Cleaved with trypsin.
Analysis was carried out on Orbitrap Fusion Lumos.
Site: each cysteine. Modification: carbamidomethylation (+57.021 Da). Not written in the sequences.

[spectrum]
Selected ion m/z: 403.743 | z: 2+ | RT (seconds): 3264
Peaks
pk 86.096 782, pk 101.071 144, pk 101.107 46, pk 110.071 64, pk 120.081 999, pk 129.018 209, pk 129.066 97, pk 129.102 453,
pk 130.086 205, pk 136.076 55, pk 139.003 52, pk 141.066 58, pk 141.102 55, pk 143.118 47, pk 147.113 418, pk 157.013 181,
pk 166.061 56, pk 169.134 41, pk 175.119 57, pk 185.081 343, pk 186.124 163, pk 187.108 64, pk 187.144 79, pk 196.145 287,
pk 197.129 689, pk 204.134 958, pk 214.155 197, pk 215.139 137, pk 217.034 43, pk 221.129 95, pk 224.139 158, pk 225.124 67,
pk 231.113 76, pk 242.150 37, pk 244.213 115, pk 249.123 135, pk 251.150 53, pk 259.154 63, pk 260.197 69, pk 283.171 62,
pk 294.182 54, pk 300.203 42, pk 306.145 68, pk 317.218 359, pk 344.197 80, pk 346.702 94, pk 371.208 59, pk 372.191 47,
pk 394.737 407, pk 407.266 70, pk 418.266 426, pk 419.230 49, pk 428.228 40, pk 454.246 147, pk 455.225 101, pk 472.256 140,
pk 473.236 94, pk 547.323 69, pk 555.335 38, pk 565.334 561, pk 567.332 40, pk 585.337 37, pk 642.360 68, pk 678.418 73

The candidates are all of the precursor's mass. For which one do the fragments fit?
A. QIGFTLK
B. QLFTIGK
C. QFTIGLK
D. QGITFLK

B: QLFTIGK. Matched b and y fragment ions: 6 for A, 8 for B, 4 for C and 4 for D.

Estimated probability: 0.99
Assignments: 86.10 -> imm. L/I | 101.07 -> a1 | 101.11 -> imm. K | 120.08 -> imm. F | 129.10 -> y1-H2O | 130.09 -> y1-NH3 | 147.11 -> y1 | 186.12 -> y2-H2O | 187.11 -> y2-NH3 | 187.14 -> TI-CO internal | 197.13 -> TI-H2O internal | 204.13 -> y2 | 214.16 -> a2 | 215.14 -> TI internal | 221.13 -> FT-CO internal | 224.14 -> b2-H2O | 225.12 -> b2-NH3 | 231.11 -> FT-H2O internal | 242.15 -> b2 | 249.12 -> FT internal | 283.17 -> y5^2 | 317.22 -> y3 | 371.21 -> b3-H2O | 372.19 -> b3-NH3 | 394.74 -> prec-H2O^2 | 418.27 -> y4 | 419.23 -> FTIG internal | 472.26 -> b4-H2O | 473.24 -> b4-NH3 | 547.32 -> y5-H2O | 565.33 -> y5 | 585.34 -> b5-H2O | 642.36 -> b6-H2O | 678.42 -> y6